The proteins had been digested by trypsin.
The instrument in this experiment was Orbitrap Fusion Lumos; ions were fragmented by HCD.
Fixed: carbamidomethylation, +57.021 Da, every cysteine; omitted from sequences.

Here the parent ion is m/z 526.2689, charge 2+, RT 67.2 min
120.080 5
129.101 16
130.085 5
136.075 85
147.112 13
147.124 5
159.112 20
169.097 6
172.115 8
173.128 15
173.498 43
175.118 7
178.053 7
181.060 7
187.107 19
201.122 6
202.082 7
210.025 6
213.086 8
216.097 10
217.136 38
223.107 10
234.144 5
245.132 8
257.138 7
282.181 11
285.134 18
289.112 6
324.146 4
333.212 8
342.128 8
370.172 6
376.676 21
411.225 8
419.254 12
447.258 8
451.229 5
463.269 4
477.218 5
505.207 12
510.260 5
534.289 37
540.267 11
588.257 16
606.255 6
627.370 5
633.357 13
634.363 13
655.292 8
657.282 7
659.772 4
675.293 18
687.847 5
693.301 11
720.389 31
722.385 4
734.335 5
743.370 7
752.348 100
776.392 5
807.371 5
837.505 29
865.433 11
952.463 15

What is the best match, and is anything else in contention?
VSIPDEYTK
Estimated confidence: 0.99

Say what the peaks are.
129.101 -> y1-H2O+, 130.085 -> y1-NH3+, 136.075 -> immonium Y, 147.112 -> y1+, 159.112 -> a2+, 169.097 -> b2-H2O+, 187.107 -> b2+, 282.181 -> b3-H2O+, 342.128 -> int(PDE), 376.676 -> y6++, 411.225 -> y3+, 540.267 -> y4+, 655.292 -> y5+, 734.335 -> y6-H2O+, 752.348 -> y6+, 865.433 -> y7+, 952.463 -> y8+
Likely interfering peptide: HFGYTSYSVSNSVK (3+, m/z 525.92): 285.134 -> b2+, 333.212 -> y3+, 447.258 -> y4+, 534.289 -> y5+, 633.357 -> y6+, 693.301 -> b6+, 720.389 -> y7+